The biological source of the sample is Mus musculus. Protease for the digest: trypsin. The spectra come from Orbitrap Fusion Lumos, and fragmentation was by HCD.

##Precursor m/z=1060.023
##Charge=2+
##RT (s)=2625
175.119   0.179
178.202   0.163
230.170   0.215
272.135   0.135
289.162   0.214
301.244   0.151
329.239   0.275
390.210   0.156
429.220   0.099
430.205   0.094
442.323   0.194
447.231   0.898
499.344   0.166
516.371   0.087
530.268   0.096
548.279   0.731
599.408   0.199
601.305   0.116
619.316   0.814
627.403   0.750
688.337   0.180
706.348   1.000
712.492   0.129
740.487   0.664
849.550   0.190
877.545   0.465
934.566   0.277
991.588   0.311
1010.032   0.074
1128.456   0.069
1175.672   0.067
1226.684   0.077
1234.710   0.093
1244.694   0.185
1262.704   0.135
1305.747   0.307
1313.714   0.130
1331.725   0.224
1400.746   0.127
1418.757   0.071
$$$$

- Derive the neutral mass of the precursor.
  2118.031 Da, obtained as 2 × (m/z − 1.00728).

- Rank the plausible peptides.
  - [TMT6plex]-VLGQLHGGPSSC[Trioxidation]SATGTNR: 90%

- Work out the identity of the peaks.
  175.119 y1; 289.162 y2; 390.210 y3; 447.231 y4; 548.279 y5; 619.316 y6; 706.348 y7; 1128.456 y11; 329.239 b1; 442.323 b2; 499.344 b3; 627.403 b4; 740.487 b5; 877.545 b6; 934.566 b7; 991.588 b8; 1175.672 b10; 1262.704 b11; 272.135 y2-NH3; 429.220 y4-H2O; 430.205 y4-NH3; 530.268 y5-H2O; 601.305 y6-H2O; 688.337 y7-H2O; 1244.694 b11-H2O; 301.244 a1; 599.408 a4; 712.492 a5; 849.550 a6; 1234.710 a11; 230.170 whole tag

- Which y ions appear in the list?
  y1, y2, y3, y4, y5, y6, y7 and y11.

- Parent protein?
  Protease 1 (P15636, Achromobacter lyticus), residues 410 to 428.